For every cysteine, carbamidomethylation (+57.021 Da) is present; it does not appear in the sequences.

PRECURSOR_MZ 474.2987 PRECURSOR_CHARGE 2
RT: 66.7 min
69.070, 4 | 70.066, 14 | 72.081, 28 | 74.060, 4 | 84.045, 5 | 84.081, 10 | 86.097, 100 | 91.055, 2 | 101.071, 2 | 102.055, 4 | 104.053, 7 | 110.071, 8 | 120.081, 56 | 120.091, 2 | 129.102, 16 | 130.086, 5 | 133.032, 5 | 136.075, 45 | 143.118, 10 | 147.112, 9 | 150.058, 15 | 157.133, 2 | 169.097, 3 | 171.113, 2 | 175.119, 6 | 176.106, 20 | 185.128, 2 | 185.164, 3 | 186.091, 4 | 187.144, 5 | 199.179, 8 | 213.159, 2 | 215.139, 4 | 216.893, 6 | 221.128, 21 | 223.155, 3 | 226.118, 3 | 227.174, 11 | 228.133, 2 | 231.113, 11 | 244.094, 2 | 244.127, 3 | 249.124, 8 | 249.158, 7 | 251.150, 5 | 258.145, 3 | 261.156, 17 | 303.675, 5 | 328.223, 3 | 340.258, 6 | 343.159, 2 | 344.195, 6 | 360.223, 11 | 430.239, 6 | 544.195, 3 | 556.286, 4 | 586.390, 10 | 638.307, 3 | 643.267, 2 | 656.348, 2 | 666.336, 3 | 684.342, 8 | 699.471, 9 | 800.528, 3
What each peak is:
147.112 → y1
261.156 → y2
360.223 → y3
586.390 → y5
699.471 → y6
800.528 → y7
249.124 → b2
129.102 → y1-H2O
130.086 → y1-NH3
244.127 → y2-NH3
231.113 → b2-H2O
344.195 → b3-H2O
221.128 → a2
185.164 → internal IV-CO
187.144 → internal TL-CO
199.179 → internal LI-CO
213.159 → internal IV
215.139 → internal TL
227.174 → internal LI
328.223 → internal TLI
340.258 → internal LII
72.081 → imm V
74.060 → imm T
84.081 → imm K-NH3
86.097 → imm L/I
120.081 → imm F
Likeliest peptide: FTLIIVNK
P(correct): 0.99
Modifications: none
Calculated monoisotopic mass: 946.5852 Da
Taxon: Streptococcus mutans
Neutral mass: 946.583 Da
Stretches of unproven order: none

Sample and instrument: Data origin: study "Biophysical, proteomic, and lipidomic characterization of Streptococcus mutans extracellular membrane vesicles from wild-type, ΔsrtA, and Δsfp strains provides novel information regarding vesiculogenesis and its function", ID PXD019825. The sample was taken from Streptococcus mutans serotype C. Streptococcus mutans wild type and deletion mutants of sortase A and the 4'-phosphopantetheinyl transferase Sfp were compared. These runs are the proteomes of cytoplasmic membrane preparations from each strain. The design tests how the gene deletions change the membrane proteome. Conditions of this sample: material: cytoplasmic membrane; medium: Terleckyj defined medium; genotype: wild type. Peptides were produced with trypsin as the protease. Data acquired on Q Exactive HF.